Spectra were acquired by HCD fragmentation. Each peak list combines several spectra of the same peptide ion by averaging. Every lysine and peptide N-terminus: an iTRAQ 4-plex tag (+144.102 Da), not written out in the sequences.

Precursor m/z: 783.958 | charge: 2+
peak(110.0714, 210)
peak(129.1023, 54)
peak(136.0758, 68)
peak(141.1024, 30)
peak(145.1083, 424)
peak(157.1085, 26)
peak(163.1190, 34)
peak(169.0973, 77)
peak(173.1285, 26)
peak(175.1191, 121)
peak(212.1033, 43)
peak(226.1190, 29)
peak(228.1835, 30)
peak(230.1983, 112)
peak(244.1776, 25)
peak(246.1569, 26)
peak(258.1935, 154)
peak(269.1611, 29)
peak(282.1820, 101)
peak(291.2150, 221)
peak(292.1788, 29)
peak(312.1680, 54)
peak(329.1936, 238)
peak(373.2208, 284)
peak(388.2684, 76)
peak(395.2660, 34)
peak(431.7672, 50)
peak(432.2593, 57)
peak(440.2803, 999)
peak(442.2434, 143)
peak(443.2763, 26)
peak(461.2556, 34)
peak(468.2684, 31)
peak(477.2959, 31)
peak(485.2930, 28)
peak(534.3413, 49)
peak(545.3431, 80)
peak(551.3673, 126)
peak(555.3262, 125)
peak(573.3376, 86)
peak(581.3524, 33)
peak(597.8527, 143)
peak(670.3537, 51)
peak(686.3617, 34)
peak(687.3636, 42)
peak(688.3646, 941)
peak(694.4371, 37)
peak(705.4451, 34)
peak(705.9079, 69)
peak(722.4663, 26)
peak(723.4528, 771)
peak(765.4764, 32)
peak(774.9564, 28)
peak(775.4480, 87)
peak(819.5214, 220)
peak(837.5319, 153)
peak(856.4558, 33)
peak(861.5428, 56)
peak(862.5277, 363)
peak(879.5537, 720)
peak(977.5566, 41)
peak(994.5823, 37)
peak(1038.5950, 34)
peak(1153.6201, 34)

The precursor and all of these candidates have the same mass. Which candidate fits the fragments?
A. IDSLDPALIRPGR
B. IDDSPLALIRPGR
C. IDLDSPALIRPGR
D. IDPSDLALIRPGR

Choice A, IDSLDPALIRPGR. Tally of matched b and y ions: 12 for A, 7 for B, 10 for C and 7 for D.

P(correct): 0.99
What each peak is: 141.1024 = internal PA-CO | 145.1083 = cleaved tag | 157.1085 = y1-H2O | 169.0973 = internal PA | 175.1191 = y1 | 230.1983 = a1 | 258.1935 = b1 | 282.1820 = internal PAL | 312.1680 = y3-NH3 | 329.1936 = y3 | 373.2208 = b2 | 395.2660 = internal PALI | 431.7672 = y8-NH3^2+ | 432.2593 = a3 | 440.2803 = y8^2+ | 442.2434 = b3-H2O | 468.2684 = y4-NH3 | 485.2930 = y4 | 545.3431 = a4 | 551.3673 = internal PALIR | 555.3262 = b4-H2O | 573.3376 = b4 | 581.3524 = y5-NH3 | 597.8527 = y11^2+ | 670.3537 = b5-H2O | 688.3646 = b5 | 694.4371 = y6-NH3 | 765.4764 = y7-NH3 | 774.9564 = precursor-H2O^2+ | 775.4480 = precursor-NH3^2+ | 856.4558 = b7 | 862.5277 = y8-NH3 | 879.5537 = y8 | 977.5566 = y9-NH3 | 994.5823 = y9